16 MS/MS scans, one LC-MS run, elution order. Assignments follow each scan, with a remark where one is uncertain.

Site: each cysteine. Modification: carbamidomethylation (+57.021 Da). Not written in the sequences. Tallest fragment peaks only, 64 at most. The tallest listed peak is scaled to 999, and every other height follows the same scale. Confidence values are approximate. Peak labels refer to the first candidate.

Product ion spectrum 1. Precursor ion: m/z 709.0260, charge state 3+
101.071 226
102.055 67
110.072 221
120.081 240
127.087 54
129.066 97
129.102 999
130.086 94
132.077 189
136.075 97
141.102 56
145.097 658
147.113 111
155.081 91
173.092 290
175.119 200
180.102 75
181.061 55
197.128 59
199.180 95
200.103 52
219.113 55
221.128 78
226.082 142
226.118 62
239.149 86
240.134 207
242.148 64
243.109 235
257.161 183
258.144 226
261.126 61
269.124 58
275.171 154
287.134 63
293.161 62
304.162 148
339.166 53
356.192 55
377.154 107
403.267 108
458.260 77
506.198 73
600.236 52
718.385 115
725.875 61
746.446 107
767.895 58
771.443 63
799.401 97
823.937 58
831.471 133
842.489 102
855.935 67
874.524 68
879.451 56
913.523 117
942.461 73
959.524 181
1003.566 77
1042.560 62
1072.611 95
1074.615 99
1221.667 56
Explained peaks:
147.11: y1+
275.17: y2+
403.27: y3+
746.45: y6+
874.52: y7+
1003.57: y8+
1074.62: y9+
1221.67: y10+
725.88: y12++
799.40: y13++
855.94: y14++
173.09: b2+
287.13: b3+
129.10: y1-H2O+
130.09: y1-NH3+
257.16: y2-H2O+
258.14: y2-NH3+
823.94: y14-CH4SO++
155.08: b2-H2O+
269.12: b3-H2O+
145.10: a2+
356.19: internal-NQL
101.07: immonium Q
102.06: immonium E
120.08: immonium F
Rank 1: TANQLM(ox)NDFAEKETLKQK
Match probability: 0.99
Runners-up: none
Mods: oxidation on M6; Precursor error: +1.9 ppm; Protein's organism: Homo sapiens; Precursor neutral mass: 2124.056 Da; Order not fixed by the main ion series: T1-A2, N7-D8, E13-L15

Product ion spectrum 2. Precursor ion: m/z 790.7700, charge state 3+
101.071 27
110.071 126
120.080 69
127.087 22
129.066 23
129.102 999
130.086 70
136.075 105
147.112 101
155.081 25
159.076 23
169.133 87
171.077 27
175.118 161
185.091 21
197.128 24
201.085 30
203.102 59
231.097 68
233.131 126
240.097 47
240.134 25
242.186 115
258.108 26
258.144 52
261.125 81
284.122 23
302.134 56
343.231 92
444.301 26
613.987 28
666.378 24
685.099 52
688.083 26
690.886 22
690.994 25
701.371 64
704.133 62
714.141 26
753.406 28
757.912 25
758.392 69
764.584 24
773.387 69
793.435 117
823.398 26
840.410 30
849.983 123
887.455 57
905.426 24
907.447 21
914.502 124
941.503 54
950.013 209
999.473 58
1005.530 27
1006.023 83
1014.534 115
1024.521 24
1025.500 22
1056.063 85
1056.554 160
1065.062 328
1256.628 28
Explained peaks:
175.12: y1+
444.30: y3+
887.46: y7+
701.37: y11++
757.91: y12++
793.44: y13++
849.98: y14++
914.50: y15++
950.01: y16++
1014.53: y17++
1065.06: y18++
242.19: b2+
343.23: b3+
999.47: y8-NH3+
1256.63: y10-NH3+
941.50: y16-NH3++
1005.53: y17-H2O++
1006.02: y17-NH3++
1056.06: y18-H2O++
1056.55: y18-NH3++
201.09: internal-EA
203.10: internal-TE-CO
231.10: internal-TE
240.13: internal-KE-H2O
258.14: internal-KE
284.12: internal-TEA-H2O
302.13: internal-TEA
Rank 1: LKTEAEIALKEKEAENERLR
Match probability: 0.99
Runners-up: none
Mods: none; Precursor error: -1.4 ppm; Protein's organism: Homo sapiens; Precursor neutral mass: 2369.288 Da; Order not fixed by the main ion series: L1-K2, K10-E13, A14-E17, R18-L19

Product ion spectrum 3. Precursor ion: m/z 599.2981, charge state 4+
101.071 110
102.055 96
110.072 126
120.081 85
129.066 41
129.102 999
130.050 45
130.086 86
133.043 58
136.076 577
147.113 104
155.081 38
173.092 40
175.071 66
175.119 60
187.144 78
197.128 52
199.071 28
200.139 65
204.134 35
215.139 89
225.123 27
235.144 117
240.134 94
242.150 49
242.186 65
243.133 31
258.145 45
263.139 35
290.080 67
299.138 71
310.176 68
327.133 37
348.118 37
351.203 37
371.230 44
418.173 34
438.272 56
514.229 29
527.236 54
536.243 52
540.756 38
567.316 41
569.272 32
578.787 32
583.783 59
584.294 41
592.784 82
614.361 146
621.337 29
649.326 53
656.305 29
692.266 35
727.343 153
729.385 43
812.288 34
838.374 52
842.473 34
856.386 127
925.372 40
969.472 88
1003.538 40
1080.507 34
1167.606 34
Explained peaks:
147.11: y1+
310.18: y2+
438.27: y3+
567.32: y4+
727.34: y5+
856.39: y6+
969.47: y7+
242.19: b2+
371.23: b3+
536.24: b9++
592.78: b10++
649.33: b11++
129.10: y1-H2O+
130.09: y1-NH3+
838.37: y6-H2O+
1080.51: y8-NH3+
540.76: y8-NH3++
527.24: b9-H2O++
583.78: b10-H2O++
418.17: internal-CEK
101.07: immonium Q
102.06: immonium E
110.07: immonium H
133.04: immonium C(cam)
136.08: immonium Y
Rank 1: LKEADEM(ox)HTLLQLECEKYK
Match probability: 0.99
Runners-up: none
Mods: oxidation on M7; Precursor error: +1.1 ppm; Protein's organism: Homo sapiens; Precursor neutral mass: 2393.163 Da; Order not fixed by the main ion series: L1-K2, A4-T9

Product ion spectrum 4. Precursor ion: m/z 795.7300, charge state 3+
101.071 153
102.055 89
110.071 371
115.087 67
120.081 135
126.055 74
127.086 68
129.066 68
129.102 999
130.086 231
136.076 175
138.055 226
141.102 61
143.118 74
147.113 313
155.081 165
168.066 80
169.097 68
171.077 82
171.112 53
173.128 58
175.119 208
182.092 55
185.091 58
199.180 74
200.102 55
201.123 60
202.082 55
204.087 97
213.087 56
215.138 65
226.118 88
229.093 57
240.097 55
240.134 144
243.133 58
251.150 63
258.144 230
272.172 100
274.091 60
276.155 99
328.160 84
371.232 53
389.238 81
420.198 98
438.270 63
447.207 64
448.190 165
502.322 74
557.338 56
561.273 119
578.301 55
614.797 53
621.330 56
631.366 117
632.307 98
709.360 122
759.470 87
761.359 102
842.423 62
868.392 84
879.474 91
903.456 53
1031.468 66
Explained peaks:
147.11: y1+
276.16: y2+
389.24: y3+
502.32: y4+
631.37: y5+
200.10: b2+
328.16: b3+
578.30: b5+
129.10: y1-H2O+
130.09: y1-NH3+
258.14: y2-H2O+
371.23: y3-H2O+
182.09: b2-H2O+
447.21: b4-H2O+
448.19: b4-NH3+
561.27: b5-NH3+
632.31: b6-NH3+
761.36: b7-NH3+
101.07: a1+
102.06: immonium E
110.07: immonium H
Rank 1: QAQHLAETGSNM(ox)NDLKELLEK
Match probability: 0.90
Runners-up: none
Mods: oxidation on M12; Precursor error: +1.7 ppm; Protein's organism: Homo sapiens; Precursor neutral mass: 2384.168 Da; Order not fixed by the main ion series: Q1-A2, H4-L5, A6-K16

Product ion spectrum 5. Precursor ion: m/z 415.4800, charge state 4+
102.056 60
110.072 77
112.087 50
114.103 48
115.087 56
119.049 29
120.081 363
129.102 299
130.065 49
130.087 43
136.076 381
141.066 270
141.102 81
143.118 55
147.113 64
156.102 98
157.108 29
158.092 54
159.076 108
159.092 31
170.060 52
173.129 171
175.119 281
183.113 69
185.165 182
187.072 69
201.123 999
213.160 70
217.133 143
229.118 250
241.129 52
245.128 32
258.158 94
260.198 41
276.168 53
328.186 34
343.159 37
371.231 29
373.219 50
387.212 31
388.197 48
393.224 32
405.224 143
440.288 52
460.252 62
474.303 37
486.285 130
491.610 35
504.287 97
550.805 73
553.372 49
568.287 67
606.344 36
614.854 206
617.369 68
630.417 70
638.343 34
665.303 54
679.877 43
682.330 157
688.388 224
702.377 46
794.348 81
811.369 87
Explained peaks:
175.12: y1+
276.17: y2+
373.22: y3+
460.25: y4+
702.38: y6+
486.29: y8++
550.81: y9++
614.85: y10++
688.39: y11++
491.61: y12+++
187.07: b2+
157.11: y1-H2O+
158.09: y1-NH3+
258.16: y2-H2O+
606.34: y10-NH3++
679.88: y11-NH3++
159.08: a2+
371.23: internal-KEL
102.06: immonium E
112.09: immonium R-NH3
120.08: immonium F
Rank 1: ADPFKELRLESPTR
Match probability: 0.90
Runners-up: none
Mods: none; Precursor error: +7.3 ppm; Protein's organism: Homo sapiens; Precursor neutral mass: 1657.891 Da; Order not fixed by the main ion series: A1-D2, L7-R8, L9-E10

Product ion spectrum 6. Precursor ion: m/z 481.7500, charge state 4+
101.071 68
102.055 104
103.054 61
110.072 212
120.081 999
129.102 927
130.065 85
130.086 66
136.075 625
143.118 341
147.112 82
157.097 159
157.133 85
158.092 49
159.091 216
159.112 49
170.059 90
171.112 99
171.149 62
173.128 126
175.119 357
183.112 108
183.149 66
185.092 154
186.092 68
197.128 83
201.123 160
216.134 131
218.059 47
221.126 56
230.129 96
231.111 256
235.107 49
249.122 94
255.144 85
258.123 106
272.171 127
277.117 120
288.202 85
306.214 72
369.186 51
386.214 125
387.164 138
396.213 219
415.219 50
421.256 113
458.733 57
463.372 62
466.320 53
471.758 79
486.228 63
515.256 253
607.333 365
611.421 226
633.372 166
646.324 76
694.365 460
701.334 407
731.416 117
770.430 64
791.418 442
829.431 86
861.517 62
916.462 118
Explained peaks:
175.12: y1+
272.17: y2+
386.21: y3+
515.26: y4+
701.33: y5+
829.43: y6+
415.22: y6++
916.46: y7+
458.73: y7++
646.32: y10++
158.09: y1-NH3+
255.14: y2-NH3+
369.19: y3-NH3+
258.12: b2-H2O+
387.16: b3-H2O+
101.07: a1+
102.06: immonium E
120.08: immonium F
159.09: immonium W
Rank 1: QFEVKFEVSKWENPR isolated at M+1
Match probability: 0.90
Runners-up: none
Mods: none; Protein's organism: Homo sapiens; Precursor neutral mass: 1922.971 Da (M+1 peak); Order not fixed by the main ion series: Q1-K5, F6-V8

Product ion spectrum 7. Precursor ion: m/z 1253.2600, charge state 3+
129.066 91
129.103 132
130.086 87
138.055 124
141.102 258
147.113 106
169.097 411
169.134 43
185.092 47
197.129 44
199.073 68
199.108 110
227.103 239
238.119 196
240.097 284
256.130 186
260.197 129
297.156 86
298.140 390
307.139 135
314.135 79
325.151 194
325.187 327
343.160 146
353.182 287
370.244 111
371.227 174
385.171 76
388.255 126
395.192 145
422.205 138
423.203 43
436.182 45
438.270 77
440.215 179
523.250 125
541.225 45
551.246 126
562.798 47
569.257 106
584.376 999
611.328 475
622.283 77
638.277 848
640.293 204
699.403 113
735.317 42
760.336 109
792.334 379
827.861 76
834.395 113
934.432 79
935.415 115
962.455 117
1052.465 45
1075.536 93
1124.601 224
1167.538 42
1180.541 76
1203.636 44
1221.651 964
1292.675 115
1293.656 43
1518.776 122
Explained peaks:
147.11: y1+
260.20: y2+
388.26: y3+
584.38: y5+
699.40: y6+
1124.60: y10+
562.80: y10++
1221.65: y11+
611.33: y11++
1292.68: y12+
1518.78: y14+
129.10: y1-H2O+
130.09: y1-NH3+
370.24: y3-H2O+
371.23: y3-NH3+
1203.64: y11-H2O+
240.10: b2-NH3+
353.18: b3-NH3+
440.22: b4-NH3+
569.26: b5-NH3+
129.07: internal-AG
141.10: internal-AP-CO
169.10: internal-AP
169.13: internal-PV-CO
185.09: internal-SP
197.13: internal-PV
199.11: internal-PE-CO
227.10: internal-PE
238.12: internal-PAS-H2O
256.13: internal-PAS
297.16: internal-AGAP
298.14: internal-PEA
314.14: internal-SPE
325.19: internal-PVQ
343.16: internal-PASS
385.17: internal-SPEA
395.19: internal-PEAP
438.27: internal-PVQL
523.25: internal-PPAEQ
541.23: internal-PAEQD
638.28: internal-PPAEQD
Rank 1: QQLSEMKSHVEDGDIAGAPASSPEAPPAEQDPVQLK isolated at M+1
Match probability: 0.60
Runners-up: QQ(deam)LSEMKSHVEDGDIAGAPASSPEAPPAEQDPVQLK (confidence 0.15); Q(deam)QLSEMKSHVEDGDIAGAPASSPEAPPAEQDPVQLK (confidence 0.10)
Protein's organism: Homo sapiens; Precursor neutral mass: 3756.758 Da (M+1 peak)

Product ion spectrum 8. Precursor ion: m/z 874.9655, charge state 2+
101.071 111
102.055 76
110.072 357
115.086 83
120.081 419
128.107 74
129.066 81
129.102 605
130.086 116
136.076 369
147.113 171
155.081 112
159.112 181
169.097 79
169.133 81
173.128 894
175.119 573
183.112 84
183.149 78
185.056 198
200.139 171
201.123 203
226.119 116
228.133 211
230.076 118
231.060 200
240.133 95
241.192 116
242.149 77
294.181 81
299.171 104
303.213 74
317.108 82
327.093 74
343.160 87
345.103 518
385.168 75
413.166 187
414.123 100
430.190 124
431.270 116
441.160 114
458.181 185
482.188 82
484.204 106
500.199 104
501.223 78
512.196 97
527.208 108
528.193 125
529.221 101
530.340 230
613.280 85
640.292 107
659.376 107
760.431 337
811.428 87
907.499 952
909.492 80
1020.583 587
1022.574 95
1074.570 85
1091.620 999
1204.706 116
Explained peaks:
175.12: y1+
303.21: y2+
431.27: y3+
530.34: y4+
659.38: y5+
760.43: y6+
907.50: y7+
1020.58: y8+
1091.62: y9+
1204.71: y10+
201.12: b2+
430.19: b4+
183.11: b2-H2O+
413.17: b4-NH3+
527.21: b5-H2O+
528.19: b5-NH3+
640.29: b6-H2O+
173.13: a2+
200.14: internal-IN-CO
228.13: internal-IN
230.08: internal-ND
231.06: internal-DN(deam)
343.16: internal-IND
345.10: internal-NDN(deam)
101.07: immonium Q
102.06: immonium E
120.08: immonium F
Rank 1: SINDN(deam)IAIFTEVQKR
Match probability: 0.85
Runners-up: SIN(deam)DNIAIFTEVQKR (confidence 0.10)
Same sequence; the site is what is uncertain.
Mods: deamidation on N5; Precursor error: +3.4 ppm; Protein's organism: Homo sapiens; Precursor neutral mass: 1747.916 Da; Order not fixed by the main ion series: S1-I2, N3-D4

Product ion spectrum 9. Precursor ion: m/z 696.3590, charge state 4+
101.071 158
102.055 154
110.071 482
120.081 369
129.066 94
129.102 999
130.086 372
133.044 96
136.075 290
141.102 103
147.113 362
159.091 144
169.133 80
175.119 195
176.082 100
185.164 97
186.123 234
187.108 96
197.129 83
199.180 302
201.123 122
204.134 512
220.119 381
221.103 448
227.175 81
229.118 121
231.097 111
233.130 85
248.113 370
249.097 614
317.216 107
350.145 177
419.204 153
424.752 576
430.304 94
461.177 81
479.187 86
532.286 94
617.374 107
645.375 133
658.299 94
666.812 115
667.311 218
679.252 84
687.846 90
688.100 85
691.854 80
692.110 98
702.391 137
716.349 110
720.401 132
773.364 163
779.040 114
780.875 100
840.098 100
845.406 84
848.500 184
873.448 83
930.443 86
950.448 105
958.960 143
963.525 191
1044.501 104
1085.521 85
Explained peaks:
147.11: y1+
204.13: y2+
317.22: y3+
430.30: y4+
848.50: y7+
424.75: y7++
963.53: y8+
129.10: y1-H2O+
130.09: y1-NH3+
186.12: y2-H2O+
187.11: y2-NH3+
248.11: b2-H2O+
249.10: b2-NH3+
350.15: b3-NH3+
479.19: b4-NH3+
666.81: b11-H2O++
667.31: b11-NH3++
716.35: b12-H2O++
780.88: b13-H2O++
958.96: b16-H2O++
101.07: a1+
691.85: precursor-H2O++++
199.18: internal-LL-CO
201.12: internal-EV-CO
227.18: internal-LL
229.12: internal-EV
231.10: internal-TE
419.20: internal-DFR
532.29: internal-LDFR
102.06: immonium E
110.07: immonium H
120.08: immonium F
692.11: precursor-H2O++++ 13C
Rank 1: QHTEEAIRQQEVEQLDFRDLLGK
Match probability: 0.90
Runners-up: none
Mods: none; Precursor error: +0.8 ppm; Protein's organism: Homo sapiens; Precursor neutral mass: 2781.407 Da; Order not fixed by the main ion series: Q1-L15, F17-D19

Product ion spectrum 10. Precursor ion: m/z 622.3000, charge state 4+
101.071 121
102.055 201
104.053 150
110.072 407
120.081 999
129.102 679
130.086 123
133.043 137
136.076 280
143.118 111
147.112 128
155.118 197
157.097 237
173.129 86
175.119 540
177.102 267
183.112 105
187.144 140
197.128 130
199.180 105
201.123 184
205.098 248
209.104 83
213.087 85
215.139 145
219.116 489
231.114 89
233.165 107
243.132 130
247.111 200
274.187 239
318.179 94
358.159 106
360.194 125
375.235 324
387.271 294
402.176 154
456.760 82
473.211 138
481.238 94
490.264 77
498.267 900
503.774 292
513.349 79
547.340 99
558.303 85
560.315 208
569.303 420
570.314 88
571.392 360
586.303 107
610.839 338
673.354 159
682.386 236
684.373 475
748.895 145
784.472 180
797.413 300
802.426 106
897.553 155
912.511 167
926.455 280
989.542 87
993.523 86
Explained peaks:
175.12: y1+
375.24: y3+
490.26: y4+
503.77: y8++
560.32: y9++
610.84: y10++
684.37: y11++
748.90: y12++
402.18: b3+
473.21: b4+
586.30: b5+
247.11: b2-H2O+
558.30: a5+
102.06: immonium E
110.07: immonium H
120.08: immonium F
133.04: immonium C(cam)
136.08: immonium Y
Rank 1: TYHALCN(deam)EEFTIFNRVDISR
Match probability: 0.95
Runners-up: none
Mods: deamidation on N7; Precursor error: +0.5 ppm; Protein's organism: Homo sapiens; Precursor neutral mass: 2485.171 Da; Order not fixed by the main ion series: T1-H3, C6-E8, F13-V16, I18-S19

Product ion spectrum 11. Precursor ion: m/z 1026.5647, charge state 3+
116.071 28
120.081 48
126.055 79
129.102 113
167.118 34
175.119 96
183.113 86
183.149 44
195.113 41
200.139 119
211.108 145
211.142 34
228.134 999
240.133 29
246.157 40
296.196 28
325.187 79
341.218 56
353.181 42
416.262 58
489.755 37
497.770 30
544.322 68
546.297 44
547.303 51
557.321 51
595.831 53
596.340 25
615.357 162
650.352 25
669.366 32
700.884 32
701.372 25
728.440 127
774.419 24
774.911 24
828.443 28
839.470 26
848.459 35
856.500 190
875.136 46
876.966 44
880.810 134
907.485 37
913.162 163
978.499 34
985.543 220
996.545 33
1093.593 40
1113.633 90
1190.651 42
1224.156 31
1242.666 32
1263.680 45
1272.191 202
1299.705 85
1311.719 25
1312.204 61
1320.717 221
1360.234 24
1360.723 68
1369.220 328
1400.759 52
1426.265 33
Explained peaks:
175.12: y1+
246.16: y2+
416.26: y4+
544.32: y5+
615.36: y6+
728.44: y7+
856.50: y8+
985.54: y9+
1113.63: y10+
557.32: y10++
1242.67: y11+
1299.71: y12+
650.35: y12++
1400.76: y13+
700.88: y13++
774.42: y14++
1272.19: y23++
1320.72: y24++
1369.22: y25++
913.16: y25+++
228.13: b2+
341.22: b3+
839.47: b15++
1263.68: y23-NH3++
1311.72: y24-H2O++
1312.20: y24-NH3++
1360.23: y25-H2O++
1360.72: y25-NH3++
211.11: b2-NH3+
200.14: a2+
167.12: internal-PP-CO
183.15: internal-IP-CO
195.11: internal-PP
211.14: internal-IP
325.19: internal-NIP
120.08: immonium F
Rank 1: INIPPPSVNRTEIVFTGEKEQLAQAVAR
Match probability: 0.99
Runners-up: none
Mods: none; Precursor error: +1.7 ppm; Protein's organism: Homo sapiens; Precursor neutral mass: 3076.672 Da; Order not fixed by the main ion series: I1-N2, P6-V14, A25-V26

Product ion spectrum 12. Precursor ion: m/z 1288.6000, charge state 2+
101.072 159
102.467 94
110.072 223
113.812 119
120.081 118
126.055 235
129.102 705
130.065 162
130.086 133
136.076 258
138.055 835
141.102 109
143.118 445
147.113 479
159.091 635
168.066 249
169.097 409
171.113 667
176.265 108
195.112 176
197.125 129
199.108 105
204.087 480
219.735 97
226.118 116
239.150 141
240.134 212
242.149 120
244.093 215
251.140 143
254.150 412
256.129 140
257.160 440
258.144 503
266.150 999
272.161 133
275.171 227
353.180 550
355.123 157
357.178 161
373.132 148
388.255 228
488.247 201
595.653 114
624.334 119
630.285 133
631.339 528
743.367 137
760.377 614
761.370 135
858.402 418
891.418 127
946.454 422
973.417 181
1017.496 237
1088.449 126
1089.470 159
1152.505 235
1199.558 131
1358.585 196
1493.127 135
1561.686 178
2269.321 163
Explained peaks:
147.11: y1+
275.17: y2+
388.26: y3+
631.34: y5+
760.38: y6+
946.45: y7+
1017.50: y8+
1561.69: y13+
1152.51: y20++
171.11: b2+
272.16: b3+
624.33: b7+
129.10: y1-H2O+
130.09: y1-NH3+
257.16: y2-H2O+
258.14: y2-NH3+
1199.56: y10-NH3+
254.15: b3-H2O+
143.12: a2+
256.13: internal-PAS
266.15: internal-PPA
353.18: internal-PPAS
355.12: internal-ENE-H2O
357.18: internal-NEL
373.13: internal-ENE
630.29: internal-PPASYN
101.07: immonium Q
136.08: immonium Y
159.09: immonium W
Rank 1: GLTPPASYNLDDDQAAWENELQK isolated at M+1
Match probability: 0.85
Runners-up: none
Mods: none; Protein's organism: Homo sapiens; Precursor neutral mass: 2575.185 Da (M+1 peak); Order not fixed by the main ion series: G1-L2, P4-S7, Y8-L10, D11-A15, N19-E20

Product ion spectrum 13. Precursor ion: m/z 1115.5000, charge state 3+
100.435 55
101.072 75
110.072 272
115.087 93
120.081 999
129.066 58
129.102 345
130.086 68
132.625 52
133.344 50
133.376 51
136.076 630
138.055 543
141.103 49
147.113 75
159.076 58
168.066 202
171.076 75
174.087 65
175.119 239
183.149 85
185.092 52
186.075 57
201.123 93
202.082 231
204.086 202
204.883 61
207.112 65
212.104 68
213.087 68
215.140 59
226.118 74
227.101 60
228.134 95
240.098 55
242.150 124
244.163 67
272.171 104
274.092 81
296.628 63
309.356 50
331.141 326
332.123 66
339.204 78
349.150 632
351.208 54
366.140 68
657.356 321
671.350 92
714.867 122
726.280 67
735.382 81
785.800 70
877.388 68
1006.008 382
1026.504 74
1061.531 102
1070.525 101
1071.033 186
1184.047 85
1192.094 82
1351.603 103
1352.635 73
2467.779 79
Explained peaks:
175.12: y1+
657.36: y10++
714.87: y11++
1006.01: y16++
1070.53: y17++
202.08: b2+
349.15: b3+
331.14: b3-H2O+
332.12: b3-NH3+
174.09: a2+
159.08: internal-GT
227.10: internal-EP
242.15: internal-QL
101.07: immonium Q
120.08: immonium F
136.08: immonium Y
1071.03: y17++ 13C
Rank 1: NSFYMGTCQDEPEQLDDWNRIAELQQR isolated at M+1
Match probability: 0.85
Runners-up: none
Mods: only the fixed ones; Protein's organism: Homo sapiens; Precursor neutral mass: 3343.478 Da (M+1 peak); Order not fixed by the main ion series: N1-S2, Y4-D10, P12-D16, W18-Q26

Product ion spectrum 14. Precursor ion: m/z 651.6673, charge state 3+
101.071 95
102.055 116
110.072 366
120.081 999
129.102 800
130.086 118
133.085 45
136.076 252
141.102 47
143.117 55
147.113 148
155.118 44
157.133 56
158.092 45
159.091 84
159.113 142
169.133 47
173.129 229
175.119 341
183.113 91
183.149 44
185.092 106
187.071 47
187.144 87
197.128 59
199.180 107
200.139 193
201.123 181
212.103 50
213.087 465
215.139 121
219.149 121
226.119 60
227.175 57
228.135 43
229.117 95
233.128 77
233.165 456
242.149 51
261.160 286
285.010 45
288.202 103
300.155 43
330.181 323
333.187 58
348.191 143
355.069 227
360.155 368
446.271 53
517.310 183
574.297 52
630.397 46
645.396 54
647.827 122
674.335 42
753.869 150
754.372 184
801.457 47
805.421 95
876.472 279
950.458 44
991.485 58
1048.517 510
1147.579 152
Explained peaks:
175.12: y1+
333.19: y3+
446.27: y4+
517.31: y5+
645.40: y6+
805.42: y7+
876.47: y8+
991.49: y9+
1048.52: y10+
1147.58: y11+
574.30: y11++
647.83: y12++
753.87: y14++
261.16: b2+
348.19: b3+
754.37: b14++
158.09: y1-NH3+
330.18: b3-H2O+
233.17: a2+
169.13: internal-VP-CO
185.09: internal-PD-CO
187.07: internal-DA
197.13: internal-VP
200.14: internal-KA
213.09: internal-PD
360.16: internal-PDF
120.08: immonium F
Rank 1: LFSVPDFVGDACKAIASR
Match probability: 0.99
Runners-up: none
Mods: only the fixed ones; Precursor error: -1.3 ppm; Protein's organism: Homo sapiens; Precursor neutral mass: 1951.980 Da; Order not fixed by the main ion series: L1-F2, P5-D6, A16-S17

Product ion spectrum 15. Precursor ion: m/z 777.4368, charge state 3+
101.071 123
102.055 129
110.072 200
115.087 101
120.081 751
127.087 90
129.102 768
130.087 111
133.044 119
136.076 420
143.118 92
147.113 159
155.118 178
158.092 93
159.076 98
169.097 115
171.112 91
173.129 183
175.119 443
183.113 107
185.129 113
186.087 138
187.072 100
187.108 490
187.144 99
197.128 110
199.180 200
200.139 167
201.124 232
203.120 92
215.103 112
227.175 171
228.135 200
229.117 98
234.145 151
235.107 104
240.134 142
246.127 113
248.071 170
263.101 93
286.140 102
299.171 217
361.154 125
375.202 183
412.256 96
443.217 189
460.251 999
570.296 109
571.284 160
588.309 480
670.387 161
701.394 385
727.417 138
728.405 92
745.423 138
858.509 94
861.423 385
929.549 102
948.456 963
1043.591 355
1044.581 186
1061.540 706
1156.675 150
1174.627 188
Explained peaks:
175.12: y1+
460.25: y4+
588.31: y5+
701.39: y6+
861.42: y7+
948.46: y8+
1061.54: y9+
1174.63: y10+
745.42: b6+
858.51: b7+
929.55: b8+
1043.59: b9+
1156.68: b10+
158.09: y1-NH3+
570.30: y5-H2O+
571.28: y5-NH3+
240.13: b2-H2O+
727.42: b6-H2O+
728.41: b6-NH3+
102.06: a1+
173.13: internal-LS-CO
183.11: internal-LS-H2O
185.13: internal-LA
186.09: internal-AN
199.18: internal-IL-CO
200.14: internal-LN-CO
201.12: internal-LS
227.18: internal-IL
228.14: internal-LN
248.07: internal-SC
286.14: internal-PTS
299.17: internal-LAN
361.15: internal-LSC
375.20: internal-LNF
412.26: internal-ILAN
101.07: immonium Q
120.08: immonium F
133.04: immonium C(cam)
Rank 1: EKLNFILANIILSCIQPTSR
Match probability: 0.99
Runners-up: none
Mods: only the fixed ones; Precursor error: +2.5 ppm; Protein's organism: Homo sapiens; Precursor neutral mass: 2329.289 Da; Order not fixed by the main ion series: E1-I6, P17-S19

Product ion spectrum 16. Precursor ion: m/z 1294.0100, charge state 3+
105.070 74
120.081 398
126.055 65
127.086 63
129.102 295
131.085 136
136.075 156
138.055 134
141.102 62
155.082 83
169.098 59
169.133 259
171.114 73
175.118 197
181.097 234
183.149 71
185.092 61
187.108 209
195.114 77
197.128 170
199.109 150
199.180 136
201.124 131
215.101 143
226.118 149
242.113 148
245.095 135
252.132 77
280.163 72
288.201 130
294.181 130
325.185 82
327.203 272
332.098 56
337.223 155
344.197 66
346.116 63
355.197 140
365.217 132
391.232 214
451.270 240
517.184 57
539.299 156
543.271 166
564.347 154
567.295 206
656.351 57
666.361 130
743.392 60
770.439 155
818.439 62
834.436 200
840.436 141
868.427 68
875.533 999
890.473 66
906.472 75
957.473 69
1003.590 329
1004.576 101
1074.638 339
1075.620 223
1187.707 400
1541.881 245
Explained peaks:
175.12: y1+
288.20: y2+
451.27: y3+
564.35: y4+
875.53: y7+
1003.59: y8+
1074.64: y9+
1187.71: y10+
1541.88: y14+
215.10: b2+
957.47: b9+
187.11: a2+
242.11: internal-PSG
332.10: internal-GGGC
346.12: internal-CGQ
355.20: internal-PSGI
120.08: immonium F
136.08: immonium Y
Rank 1: DVLKEEGVSFLINTFEGGGCGQPSGILAQPTLLYLR isolated at M+1
Match probability: 0.90
Runners-up: none
Mods: only the fixed ones; Protein's organism: Homo sapiens; Precursor neutral mass: 3879.008 Da (M+1 peak); Order not fixed by the main ion series: D1-V2, L3-S9, F10-Q22, P23-I26, P30-L32

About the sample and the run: Biological source: Homo sapiens. Sample details: material: fibroblast cells; treatment: interleukin 1-beta; extract: nuclear protein fraction; method: data-dependent LC-MS/MS, Q Exactive, label-free. Proteolysis was carried out with trypsin. The technique used to fragment the peptides was HCD.